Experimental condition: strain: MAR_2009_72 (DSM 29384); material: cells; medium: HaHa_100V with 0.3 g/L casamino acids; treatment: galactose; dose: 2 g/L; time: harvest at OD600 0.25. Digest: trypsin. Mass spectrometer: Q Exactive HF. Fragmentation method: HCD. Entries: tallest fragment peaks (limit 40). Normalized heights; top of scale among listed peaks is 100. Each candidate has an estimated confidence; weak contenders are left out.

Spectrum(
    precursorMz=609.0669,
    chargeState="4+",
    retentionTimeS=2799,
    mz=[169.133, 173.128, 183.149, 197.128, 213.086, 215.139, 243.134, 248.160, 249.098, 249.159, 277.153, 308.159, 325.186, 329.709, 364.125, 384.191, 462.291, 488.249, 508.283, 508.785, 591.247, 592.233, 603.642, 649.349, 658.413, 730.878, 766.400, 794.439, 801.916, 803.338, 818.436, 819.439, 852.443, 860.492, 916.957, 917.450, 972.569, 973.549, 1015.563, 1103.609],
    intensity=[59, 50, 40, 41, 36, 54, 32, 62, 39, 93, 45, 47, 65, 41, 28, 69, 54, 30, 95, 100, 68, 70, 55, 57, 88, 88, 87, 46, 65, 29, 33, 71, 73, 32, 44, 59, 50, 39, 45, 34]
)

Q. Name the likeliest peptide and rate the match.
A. NPIYLETAAYGHMGKEPVTITK, 0.99

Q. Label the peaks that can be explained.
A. 169.133: int PV-CO, 197.128: int PV, 215.139: int TI, 243.134: int LE, 248.160: y2, 249.159: int IY-CO, 277.153: int IY, 308.159: b3-NH3, 325.186: b3, 329.709: y6++, 462.291: y4, 488.249: b4, 649.349: y12++, 658.413: y6, 730.878: y13++, 766.400: y14++, 801.916: y15++, 852.443: y16++, 916.957: y17++, 972.569: y9, 1103.609: y10

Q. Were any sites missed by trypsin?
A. 1: after K15.

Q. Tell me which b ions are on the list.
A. b3 and b4.

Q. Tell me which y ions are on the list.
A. y2, y4, y6, y9, y10, y12, y13, y14, y15, y16 and y17.

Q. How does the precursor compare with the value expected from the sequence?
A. The calculated m/z comes out at 609.0675, for an error of -1.0 ppm.